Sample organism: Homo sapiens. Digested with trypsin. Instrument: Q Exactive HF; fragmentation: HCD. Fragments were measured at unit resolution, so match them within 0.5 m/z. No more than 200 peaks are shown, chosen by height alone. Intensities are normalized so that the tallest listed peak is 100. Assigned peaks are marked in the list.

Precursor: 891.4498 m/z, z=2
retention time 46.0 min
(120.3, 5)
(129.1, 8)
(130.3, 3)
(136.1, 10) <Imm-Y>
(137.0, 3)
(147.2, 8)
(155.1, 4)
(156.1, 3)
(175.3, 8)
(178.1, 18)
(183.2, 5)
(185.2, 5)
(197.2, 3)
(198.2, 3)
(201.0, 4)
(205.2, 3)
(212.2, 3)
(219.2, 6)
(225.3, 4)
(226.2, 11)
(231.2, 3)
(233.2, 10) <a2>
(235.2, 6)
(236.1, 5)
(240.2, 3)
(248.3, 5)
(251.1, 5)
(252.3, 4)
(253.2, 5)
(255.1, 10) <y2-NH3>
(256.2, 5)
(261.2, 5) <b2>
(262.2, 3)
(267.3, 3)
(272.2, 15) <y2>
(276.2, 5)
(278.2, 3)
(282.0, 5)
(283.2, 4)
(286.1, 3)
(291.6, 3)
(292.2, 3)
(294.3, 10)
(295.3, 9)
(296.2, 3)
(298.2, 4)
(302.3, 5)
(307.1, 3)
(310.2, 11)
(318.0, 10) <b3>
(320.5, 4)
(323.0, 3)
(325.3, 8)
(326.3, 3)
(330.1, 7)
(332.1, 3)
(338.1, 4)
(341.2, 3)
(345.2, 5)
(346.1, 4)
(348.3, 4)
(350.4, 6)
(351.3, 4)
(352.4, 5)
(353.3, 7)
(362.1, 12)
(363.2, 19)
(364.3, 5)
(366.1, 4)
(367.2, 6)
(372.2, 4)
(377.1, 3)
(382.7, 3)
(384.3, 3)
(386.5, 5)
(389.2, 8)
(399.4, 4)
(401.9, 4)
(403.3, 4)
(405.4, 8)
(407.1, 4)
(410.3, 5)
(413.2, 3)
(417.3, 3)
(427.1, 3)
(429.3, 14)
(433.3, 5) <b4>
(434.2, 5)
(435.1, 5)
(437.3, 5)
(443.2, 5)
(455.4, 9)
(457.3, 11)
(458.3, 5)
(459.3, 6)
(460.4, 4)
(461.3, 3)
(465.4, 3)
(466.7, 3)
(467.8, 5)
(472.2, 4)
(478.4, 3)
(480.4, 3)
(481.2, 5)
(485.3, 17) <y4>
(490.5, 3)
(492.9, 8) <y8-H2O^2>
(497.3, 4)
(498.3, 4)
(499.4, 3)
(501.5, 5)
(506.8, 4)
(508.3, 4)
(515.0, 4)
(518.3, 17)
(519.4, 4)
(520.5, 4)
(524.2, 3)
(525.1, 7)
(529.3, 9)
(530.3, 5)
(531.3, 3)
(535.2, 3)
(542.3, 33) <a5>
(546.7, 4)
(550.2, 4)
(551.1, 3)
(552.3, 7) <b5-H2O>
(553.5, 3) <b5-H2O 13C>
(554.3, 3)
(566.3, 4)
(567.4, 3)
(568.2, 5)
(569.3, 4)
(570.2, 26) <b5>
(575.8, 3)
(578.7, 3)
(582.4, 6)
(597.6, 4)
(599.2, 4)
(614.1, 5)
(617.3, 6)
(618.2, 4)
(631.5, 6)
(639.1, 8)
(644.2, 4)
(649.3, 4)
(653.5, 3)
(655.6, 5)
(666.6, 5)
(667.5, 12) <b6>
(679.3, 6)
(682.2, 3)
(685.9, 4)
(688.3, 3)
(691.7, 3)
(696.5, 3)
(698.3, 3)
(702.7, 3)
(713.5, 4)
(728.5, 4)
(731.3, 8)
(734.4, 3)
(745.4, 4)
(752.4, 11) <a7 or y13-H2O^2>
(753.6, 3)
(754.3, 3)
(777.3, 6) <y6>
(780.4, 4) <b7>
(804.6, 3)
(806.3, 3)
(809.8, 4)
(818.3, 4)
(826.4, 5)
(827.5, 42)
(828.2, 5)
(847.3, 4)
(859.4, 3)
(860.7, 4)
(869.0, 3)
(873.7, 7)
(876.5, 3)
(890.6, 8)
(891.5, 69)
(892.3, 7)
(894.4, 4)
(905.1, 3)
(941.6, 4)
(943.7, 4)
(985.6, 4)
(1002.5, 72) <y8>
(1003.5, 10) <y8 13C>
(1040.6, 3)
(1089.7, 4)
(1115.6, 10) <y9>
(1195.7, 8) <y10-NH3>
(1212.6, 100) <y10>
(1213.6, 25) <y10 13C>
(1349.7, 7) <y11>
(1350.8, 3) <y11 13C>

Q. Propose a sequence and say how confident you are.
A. IFGDHPIPQYEVNPR [99%]

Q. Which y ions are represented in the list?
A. y2, y4, y6, y8, y9, y10 and y11.

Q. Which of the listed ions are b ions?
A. b2, b3, b4, b5, b6 and b7.

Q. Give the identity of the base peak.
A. The peak at m/z 1212.6 comes from y10, that is, the last 10 residues (PIPQYEVNPR), charge 1+.

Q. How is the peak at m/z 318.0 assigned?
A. m/z: 318.0 | Ion: b3 | Description: the first 3 residues (IFG), charge 1+